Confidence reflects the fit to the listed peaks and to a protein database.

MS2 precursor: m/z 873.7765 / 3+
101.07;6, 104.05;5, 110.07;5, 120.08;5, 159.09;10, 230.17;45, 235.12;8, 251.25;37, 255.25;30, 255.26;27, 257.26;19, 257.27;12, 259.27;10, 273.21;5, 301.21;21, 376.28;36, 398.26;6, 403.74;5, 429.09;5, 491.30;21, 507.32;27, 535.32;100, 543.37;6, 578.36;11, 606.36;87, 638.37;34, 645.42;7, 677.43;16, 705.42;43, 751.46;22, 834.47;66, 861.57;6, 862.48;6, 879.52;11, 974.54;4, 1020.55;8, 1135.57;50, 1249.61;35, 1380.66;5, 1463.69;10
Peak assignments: y1+ +K[TMT6plex] (376.28); y2+ +D (491.30); y3+ +F (638.37); y4+ +L (751.46); y5+ +Q (879.52); b1+ +[TMT6plex]-A (301.21); b2+ +P (398.26); b3+ +H (535.32); b4+ +A (606.36); b5+ +V (705.42); b6+ +E (834.47); b7+ +W (1020.55); b8+ +D (1135.57); b9+ +N (1249.61); b10+ +M (1380.66); y5-NH3+ (862.48); b11-H2O+ (1463.69); a1+ (273.21); a3+ (507.32); a4+ (578.36); a5+ (677.43); int(PH) (235.12); immonium Q (101.07); immonium M (104.05); immonium H (110.07); immonium F (120.08); immonium W (159.09); whole tag (230.17)
Best match: [TMT6plex]-APHAVEWDNMTMQQLFDK[TMT6plex] (secure, 99%)
Modified residues: a TMT 6/10/11-plex tag on the N-terminus and a TMT 6/10/11-plex tag on K18 | Molecular formula: C111[13C]8H181N27[15N]2O33S2 | Calculated mass: 2618.3027 Da | Error: +1.9 ppm | Explained intensity: 81% | Cleavages seen: 15 of 17 | Order not fixed by the main ion series: T11-Q13

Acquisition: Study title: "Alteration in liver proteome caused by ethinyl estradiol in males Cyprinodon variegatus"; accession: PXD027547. The sample was obtained from Cyprinodon variegatus. Experimental condition: run type: fraction series; material: liver; sex: male; TMT mix: 5 ethinyl estradiol 100 ng/L pools and 5 solvent control (DMSO) pools; time: 7 days exposure. The digesting enzyme was trypsin. Instrument of acquisition: LTQ Orbitrap Elite.